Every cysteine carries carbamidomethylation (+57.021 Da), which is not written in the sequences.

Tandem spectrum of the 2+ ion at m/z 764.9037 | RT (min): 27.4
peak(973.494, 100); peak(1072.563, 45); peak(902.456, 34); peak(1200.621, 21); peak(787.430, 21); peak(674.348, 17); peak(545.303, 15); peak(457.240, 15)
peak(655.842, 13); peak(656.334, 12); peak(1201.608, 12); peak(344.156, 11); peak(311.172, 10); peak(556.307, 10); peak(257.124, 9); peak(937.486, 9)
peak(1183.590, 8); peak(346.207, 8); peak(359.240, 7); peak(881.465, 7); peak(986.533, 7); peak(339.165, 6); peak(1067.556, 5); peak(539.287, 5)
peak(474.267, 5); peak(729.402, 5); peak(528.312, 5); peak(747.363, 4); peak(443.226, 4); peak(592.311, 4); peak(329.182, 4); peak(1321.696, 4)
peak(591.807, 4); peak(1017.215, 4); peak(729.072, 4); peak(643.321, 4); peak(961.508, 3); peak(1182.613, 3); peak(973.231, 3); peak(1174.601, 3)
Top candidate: LSQQVADLEADLAR
Confidence in the match: firm, 99%
Next best: none close
PTMs: none
Molecular formula: C64H109N19O24
Theoretical neutral mass: 1527.7893 Da
Error: +2.3 ppm
Intensity explained: 81%
Backbone bonds with an ion: 9 of 13
From protein: Adventurous-gliding motility protein Z (aglZ, Q1D823)
Residues: 460-473
Order not shown by the fragments: L1-Q3, L12-R14
Fragment annotation:
* 359.240 = y3
* 474.267 = y4
* 545.303 = y5
* 674.348 = y6
* 787.430 = y7
* 902.456 = y8
* 973.494 = y9
* 1072.563 = y10
* 1200.621 = y11
* 329.182 = b3
* 457.240 = b4
* 556.307 = b5
* 656.334 = y6-H2O
* 1182.613 = y11-H2O
* 1183.590 = y11-NH3
* 591.807 = y11-H2O^2+
* 655.842 = y12-H2O^2+
* 311.172 = b3-H2O
* 539.287 = b5-NH3
* 528.312 = a5
* 257.124 = QQ internal
* 344.156 = SQQ internal
* 443.226 = SQQV internal
* 592.311 = y11-H2O^2+ isotope

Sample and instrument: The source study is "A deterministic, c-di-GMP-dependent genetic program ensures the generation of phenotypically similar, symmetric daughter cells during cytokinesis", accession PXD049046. The biological source of the sample is Myxococcus xanthus. Conditions of this sample: material: cells; treatment: biotin 100 µM and cephalexin 35 µg/ml; time: 4 h; medium: 1% CTT liquid medium; extract: streptavidin enrichment of biotinylated proteins, on-bead tryptic digest. The enzyme used for digestion was trypsin. Instrument: Orbitrap Exploris 480, HCD.